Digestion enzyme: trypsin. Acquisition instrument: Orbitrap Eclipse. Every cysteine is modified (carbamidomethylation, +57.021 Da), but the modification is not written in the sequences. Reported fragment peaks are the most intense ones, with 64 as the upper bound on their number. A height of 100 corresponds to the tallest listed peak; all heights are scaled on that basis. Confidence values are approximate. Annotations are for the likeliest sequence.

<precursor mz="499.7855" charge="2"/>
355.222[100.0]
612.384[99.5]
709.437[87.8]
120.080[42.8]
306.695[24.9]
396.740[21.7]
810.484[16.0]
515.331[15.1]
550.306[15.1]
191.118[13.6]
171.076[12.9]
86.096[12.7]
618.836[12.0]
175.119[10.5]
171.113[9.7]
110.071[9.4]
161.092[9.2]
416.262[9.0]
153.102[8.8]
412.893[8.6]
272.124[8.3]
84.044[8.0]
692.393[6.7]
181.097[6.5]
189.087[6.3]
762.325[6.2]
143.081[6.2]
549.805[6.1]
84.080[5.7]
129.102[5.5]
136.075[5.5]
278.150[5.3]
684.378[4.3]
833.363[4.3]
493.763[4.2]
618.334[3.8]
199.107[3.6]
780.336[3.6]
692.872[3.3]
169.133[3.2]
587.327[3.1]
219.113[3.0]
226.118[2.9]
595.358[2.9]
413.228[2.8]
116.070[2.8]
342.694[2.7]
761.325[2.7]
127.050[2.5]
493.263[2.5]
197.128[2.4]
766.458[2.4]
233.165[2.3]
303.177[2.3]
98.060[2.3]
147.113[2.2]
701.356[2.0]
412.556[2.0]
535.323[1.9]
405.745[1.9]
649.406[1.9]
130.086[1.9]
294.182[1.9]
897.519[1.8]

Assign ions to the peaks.
175.119 (y_1), 303.177 (y_2), 416.262 (y_3), 515.331 (y_4), 612.384 (y_5), 306.695 (y_5++), 709.437 (y_6), 355.222 (y_6++), 810.484 (y_7), 405.745 (y_7++), 897.519 (y_8), 189.087 (b_2), 595.358 (y_5-NH3), 396.740 (y_7-H2O++), 171.076 (b_2-H2O), 272.124 (b_3-H2O), 161.092 (a_2), 169.133 (PV-CO internal), 171.113 (TP-CO internal), 181.097 (TP-H2O internal), 197.128 (PV internal), 199.107 (TP internal), 294.182 (PPV internal), 535.323 (PPVLQ internal), 84.044 (imm(Q-NH3)), 86.096 (imm(L/I))

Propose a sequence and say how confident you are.
TSTPPVLQR
Probability: 99%